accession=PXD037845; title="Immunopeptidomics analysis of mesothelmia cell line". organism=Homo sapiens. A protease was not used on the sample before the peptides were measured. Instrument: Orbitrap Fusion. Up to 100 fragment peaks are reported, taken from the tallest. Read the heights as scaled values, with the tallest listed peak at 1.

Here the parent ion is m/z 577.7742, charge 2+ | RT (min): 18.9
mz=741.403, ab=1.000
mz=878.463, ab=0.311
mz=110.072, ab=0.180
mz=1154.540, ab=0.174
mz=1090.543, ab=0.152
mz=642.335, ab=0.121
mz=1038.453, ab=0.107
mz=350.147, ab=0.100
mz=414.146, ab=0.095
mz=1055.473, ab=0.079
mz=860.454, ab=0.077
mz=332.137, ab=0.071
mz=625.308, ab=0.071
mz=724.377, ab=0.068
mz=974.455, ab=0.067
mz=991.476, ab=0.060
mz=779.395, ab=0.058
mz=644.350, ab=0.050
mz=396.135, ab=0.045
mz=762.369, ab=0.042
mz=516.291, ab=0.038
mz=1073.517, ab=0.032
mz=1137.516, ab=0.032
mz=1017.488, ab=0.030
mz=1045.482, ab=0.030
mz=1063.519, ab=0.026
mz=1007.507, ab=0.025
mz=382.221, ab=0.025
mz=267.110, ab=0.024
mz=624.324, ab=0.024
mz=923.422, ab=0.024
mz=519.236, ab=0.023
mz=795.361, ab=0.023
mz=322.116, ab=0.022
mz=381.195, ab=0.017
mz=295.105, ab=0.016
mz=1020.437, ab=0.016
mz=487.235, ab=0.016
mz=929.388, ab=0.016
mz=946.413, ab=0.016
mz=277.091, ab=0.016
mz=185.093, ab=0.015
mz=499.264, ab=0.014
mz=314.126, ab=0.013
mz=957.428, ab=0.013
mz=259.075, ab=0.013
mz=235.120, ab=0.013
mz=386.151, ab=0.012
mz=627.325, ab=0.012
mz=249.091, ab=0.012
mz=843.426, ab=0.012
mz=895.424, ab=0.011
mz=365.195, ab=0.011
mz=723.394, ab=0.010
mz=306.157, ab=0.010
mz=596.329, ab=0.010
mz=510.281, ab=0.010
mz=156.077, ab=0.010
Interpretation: M[+15.9949]EHPQRQNV
ID confidence: almost certain
Lower-ranked matches: -
Modifications: oxidation on M1
Monoisotopic mass: 1153.5298 Da
Intensity explained: 65%
Bond coverage: 8 of 8
Protein: Zyxin (ZYX, Q15942)
Observed mass: 1153.534 Da
Stretches of unproven order: none
Fragment assignments:
* 741.403 = y6
* 878.463 = y7
* 110.072 = imm H
* 1154.540 = p
* 350.147 = b3-64
* 414.146 = b3
* 724.377 = y6-17
* 644.350 = y5
* 396.135 = b3-18
* 516.291 = y4
* 1007.507 = y8
* 382.221 = PQR internal
* 267.110 = EH internal
* 624.324 = PQRQN internal
* 923.422 = b7
* 519.236 = b8(2+)
* 795.361 = b6
* 1020.437 = b8-17
* 499.264 = y4-17
* 259.075 = b2-18
* 235.120 = HP internal
* 386.151 = a3
* 627.325 = y5-17
* 249.091 = a2
* 895.424 = a7
* 510.281 = PQRQ internal